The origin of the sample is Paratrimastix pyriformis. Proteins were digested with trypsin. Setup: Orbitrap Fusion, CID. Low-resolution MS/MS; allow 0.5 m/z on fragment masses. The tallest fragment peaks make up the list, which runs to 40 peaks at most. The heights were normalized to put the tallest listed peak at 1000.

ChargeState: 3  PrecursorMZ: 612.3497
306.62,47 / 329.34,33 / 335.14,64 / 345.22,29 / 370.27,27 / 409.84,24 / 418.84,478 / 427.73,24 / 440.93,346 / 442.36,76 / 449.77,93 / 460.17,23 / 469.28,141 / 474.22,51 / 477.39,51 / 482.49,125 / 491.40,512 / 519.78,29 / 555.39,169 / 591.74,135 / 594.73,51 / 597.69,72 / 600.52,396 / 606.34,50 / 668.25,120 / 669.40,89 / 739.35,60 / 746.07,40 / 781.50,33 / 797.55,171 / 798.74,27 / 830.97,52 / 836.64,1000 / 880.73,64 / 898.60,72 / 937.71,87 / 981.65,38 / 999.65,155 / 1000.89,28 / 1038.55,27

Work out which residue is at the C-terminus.
Residue: arginine (R).

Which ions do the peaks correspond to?
345.22: y_3 +AVR; 474.22: y_4 +E; 668.25: y_6 +GH; 739.35: y_7 +A; 370.27: y_7 2+; 836.64: y_8 +P; 418.84: y_8 2+; 937.71: y_9 +T; 469.28: y_9 2+; 1038.55: y_10 +T; 519.78: y_10 2+; 329.34: b_1 +[TMT6plex]-V; 442.36: b_2 +L; 555.39: b_3 +I; 797.55: b_6 +GGQ; 898.60: b_7 +T; 449.77: b_7 2+; 999.65: b_8 +T; 746.07: b_13 2+; 781.50: b_14 2+ +A; 830.97: b_15 2+ +V; 880.73: b_7-H2O; 981.65: b_8-H2O; 491.40: b_8-H2O 2+; 798.74: b_6 iso1

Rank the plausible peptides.
1) [TMT6plex]-VLIGGQTTPAGHEAVR: 99%

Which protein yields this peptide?
UDP-glucose 6-dehydrogenase (PAPYR_48, A0ABQ8UUQ9), residues 569 to 584; it is shared, with other genes numbering 1.

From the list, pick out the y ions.
y3, y4, y6, y7, y8, y9 and y10.

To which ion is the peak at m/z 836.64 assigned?
The ion y_8 accounts for m/z 836.64: the last 8 residues (PAGHEAVR), charge 1+.